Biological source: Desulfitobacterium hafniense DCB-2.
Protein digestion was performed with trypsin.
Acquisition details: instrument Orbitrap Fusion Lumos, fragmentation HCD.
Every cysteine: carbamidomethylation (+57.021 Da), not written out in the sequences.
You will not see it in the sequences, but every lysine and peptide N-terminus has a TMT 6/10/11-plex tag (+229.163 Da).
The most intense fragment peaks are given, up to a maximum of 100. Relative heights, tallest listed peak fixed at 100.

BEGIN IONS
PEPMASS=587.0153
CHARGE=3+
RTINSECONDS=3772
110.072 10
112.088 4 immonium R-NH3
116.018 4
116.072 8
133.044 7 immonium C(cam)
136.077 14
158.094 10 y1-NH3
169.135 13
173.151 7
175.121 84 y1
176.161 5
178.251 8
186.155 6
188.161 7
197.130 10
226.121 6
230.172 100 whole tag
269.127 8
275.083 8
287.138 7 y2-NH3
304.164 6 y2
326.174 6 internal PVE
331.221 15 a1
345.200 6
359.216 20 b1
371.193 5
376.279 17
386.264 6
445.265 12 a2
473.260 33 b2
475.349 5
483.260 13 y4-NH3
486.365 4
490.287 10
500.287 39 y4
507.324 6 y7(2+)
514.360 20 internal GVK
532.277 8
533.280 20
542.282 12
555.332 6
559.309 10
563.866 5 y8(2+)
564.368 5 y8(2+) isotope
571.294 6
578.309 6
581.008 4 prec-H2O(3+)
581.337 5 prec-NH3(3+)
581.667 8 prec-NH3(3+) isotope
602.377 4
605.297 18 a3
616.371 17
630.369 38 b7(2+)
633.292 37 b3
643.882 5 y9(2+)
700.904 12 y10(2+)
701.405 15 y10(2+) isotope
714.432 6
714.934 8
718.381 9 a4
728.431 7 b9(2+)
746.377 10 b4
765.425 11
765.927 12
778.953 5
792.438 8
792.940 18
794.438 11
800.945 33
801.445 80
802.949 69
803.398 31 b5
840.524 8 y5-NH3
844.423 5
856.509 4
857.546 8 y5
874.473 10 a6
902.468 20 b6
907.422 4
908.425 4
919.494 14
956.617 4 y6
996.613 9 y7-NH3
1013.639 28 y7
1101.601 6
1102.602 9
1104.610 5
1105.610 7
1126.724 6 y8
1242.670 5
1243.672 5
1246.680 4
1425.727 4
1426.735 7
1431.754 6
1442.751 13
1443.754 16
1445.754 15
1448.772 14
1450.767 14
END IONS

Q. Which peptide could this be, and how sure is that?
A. ENCIGVKPVER - 0.90

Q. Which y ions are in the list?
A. y1, y2, y4, y5, y6, y7, y8, y9 and y10.

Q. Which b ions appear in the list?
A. b1, b2, b3, b4, b5, b6, b7 and b9.

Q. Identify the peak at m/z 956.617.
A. Identity of m/z 956.617: y6 - the last 6 residues (VKPVER), charge 1+.

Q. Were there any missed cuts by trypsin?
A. Count: 0.